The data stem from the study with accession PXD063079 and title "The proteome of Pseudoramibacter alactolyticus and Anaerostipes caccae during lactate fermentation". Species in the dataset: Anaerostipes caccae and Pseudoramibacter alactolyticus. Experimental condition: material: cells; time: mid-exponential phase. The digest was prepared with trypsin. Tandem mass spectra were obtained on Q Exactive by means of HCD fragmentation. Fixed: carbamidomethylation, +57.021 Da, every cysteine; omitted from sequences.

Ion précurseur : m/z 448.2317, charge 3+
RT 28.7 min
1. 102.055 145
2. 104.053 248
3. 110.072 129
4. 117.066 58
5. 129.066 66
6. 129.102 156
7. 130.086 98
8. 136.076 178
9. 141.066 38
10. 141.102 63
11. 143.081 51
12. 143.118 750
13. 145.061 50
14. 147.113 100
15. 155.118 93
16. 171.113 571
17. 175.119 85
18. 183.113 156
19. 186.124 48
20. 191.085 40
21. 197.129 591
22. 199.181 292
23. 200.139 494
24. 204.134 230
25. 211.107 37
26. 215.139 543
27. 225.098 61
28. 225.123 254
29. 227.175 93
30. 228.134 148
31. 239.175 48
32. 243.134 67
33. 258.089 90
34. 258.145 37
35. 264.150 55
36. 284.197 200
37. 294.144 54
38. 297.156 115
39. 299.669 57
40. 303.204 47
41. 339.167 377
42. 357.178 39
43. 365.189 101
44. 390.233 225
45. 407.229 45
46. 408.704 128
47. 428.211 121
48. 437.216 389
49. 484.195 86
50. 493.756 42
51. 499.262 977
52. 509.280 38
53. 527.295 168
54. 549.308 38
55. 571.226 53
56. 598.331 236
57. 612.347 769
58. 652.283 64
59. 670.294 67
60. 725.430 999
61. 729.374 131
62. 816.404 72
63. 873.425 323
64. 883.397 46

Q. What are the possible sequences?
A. ELNIGSMAHSVGK (99%)

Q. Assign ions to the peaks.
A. a1 at 102.055 | immonium M at 104.053 | immonium H at 110.072 | y1-H2O at 129.102 | y1-NH3 at 130.086 | y1 at 147.113 | y2-H2O at 186.124 | y2 at 204.134 | a2 at 215.139 | b2-H2O at 225.123 | b2 at 243.134 | int. IGS at 258.145 | y5++ at 264.150 | y6++ at 299.669 | y3 at 303.204 | b3-H2O at 339.167 | b3 at 357.178 | y7++ at 365.189 | y4 at 390.233 | y8++ at 408.704 | y9-H2O++ at 428.211 | y9++ at 437.216 | y10++ at 493.756 | y5 at 527.295 | y6 at 598.331 | y7 at 729.374 | y9 at 873.425

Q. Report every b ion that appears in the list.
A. b2 and b3.